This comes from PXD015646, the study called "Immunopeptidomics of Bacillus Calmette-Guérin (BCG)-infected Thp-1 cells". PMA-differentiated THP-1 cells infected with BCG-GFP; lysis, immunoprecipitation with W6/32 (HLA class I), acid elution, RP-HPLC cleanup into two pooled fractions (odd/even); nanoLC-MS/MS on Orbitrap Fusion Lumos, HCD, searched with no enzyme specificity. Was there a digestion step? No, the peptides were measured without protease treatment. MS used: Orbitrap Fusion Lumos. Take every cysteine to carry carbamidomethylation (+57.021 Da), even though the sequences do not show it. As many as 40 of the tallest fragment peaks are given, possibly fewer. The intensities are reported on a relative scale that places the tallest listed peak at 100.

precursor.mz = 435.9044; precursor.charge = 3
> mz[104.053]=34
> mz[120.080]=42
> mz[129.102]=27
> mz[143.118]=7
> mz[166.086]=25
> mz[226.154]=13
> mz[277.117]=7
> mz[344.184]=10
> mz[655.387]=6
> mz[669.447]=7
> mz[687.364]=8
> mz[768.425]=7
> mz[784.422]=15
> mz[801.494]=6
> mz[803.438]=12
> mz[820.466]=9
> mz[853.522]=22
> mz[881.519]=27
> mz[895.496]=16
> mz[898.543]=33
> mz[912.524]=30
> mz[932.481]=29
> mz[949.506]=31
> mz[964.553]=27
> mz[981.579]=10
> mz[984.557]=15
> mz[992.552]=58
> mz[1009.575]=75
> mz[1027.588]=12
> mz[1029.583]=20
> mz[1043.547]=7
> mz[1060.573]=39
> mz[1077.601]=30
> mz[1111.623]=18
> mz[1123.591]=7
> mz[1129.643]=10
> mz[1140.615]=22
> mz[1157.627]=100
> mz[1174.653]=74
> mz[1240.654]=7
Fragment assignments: 166.086 [y1 +F] | 820.466 [y6] | 949.506 [y7 +E] | 1077.601 [y8 +K] | 1174.653 [y9 +P] | 1140.615 [b9] | 277.117 [y2-NH3] | 803.438 [y6-NH3] | 932.481 [y7-NH3] | 1060.573 [y8-NH3] | 1157.627 [y9-NH3] | 1123.591 [b9-NH3] | 226.154 [PK internal] | 104.053 [imm. M] | 120.080 [imm. F]
Likeliest peptide: MPKEKRELQF [confident, 99%]
Molecular formula: C58H96N16O16S
Theoretical neutral mass: 1304.6911 Da
Share of listed intensity explained: 50%
Bonds covered: 5 of 9
Order not shown by the fragments: K5-Q9